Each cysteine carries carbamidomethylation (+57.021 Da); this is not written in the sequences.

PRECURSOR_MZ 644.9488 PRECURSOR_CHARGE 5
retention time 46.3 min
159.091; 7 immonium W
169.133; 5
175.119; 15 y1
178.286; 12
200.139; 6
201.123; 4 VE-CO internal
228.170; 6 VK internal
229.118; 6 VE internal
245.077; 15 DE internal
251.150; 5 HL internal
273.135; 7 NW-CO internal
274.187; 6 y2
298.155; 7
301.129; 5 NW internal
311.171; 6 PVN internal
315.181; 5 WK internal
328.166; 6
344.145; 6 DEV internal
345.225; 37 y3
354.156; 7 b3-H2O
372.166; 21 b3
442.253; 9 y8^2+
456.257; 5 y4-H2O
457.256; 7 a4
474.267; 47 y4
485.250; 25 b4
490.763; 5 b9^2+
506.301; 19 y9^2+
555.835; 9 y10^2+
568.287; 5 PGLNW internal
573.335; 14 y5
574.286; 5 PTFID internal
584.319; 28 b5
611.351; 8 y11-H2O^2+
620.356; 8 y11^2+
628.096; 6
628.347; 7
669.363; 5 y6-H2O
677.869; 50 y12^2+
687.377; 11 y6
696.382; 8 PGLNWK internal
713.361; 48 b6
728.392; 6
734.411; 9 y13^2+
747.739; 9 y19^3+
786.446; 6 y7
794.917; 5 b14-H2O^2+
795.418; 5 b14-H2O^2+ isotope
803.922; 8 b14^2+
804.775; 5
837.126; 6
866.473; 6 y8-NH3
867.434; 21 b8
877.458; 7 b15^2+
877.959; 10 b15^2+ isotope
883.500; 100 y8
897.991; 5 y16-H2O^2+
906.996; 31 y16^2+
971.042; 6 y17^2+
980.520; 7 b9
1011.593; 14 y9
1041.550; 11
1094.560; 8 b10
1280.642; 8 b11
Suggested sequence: FSHLVEPGLNWKPTFIDEVKPVNVEAVR, probability 0.99
Modified residues: none
Molecular formula: C150H230N38O41
Calculated mass: 3219.7081 Da
Share of listed intensity explained: 91%
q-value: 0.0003
Protein match: Protein HflK (hflK, P0ABC8)
Residues: 114-141
Protein's organism: Escherichia coli
Measured neutral mass: 3219.708 Da
Residues the ladder does not order: F1-H3, P7-G8, P13-T14

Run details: The biological material was derived from Escherichia coli. Anti-FLAG pulldown with TEV elution; sulfo-SDA crosslinking (50-1000 µM) with UV stimulation at 365 nm; LysC/trypsin digestion; Superdex peptide SEC fractionation; nanoLC on 50 cm EASY-Spray C18; Orbitrap Fusion Lumos DDA with HCD; xiSEARCH. Experimental condition: run type: fraction series; strain: K12; material: affinity pull-down eluate from cell lysate; genotype: SPA-tagged yacL; treatment: anti-FLAG pull-down, bait YacL; extract: sulfo-SDA crosslinked tryptic peptides, peptide size exclusion fraction; fraction: SEC fraction 07. The peptides come from proteins digested with trypsin. Spectrometer: Orbitrap Fusion Lumos.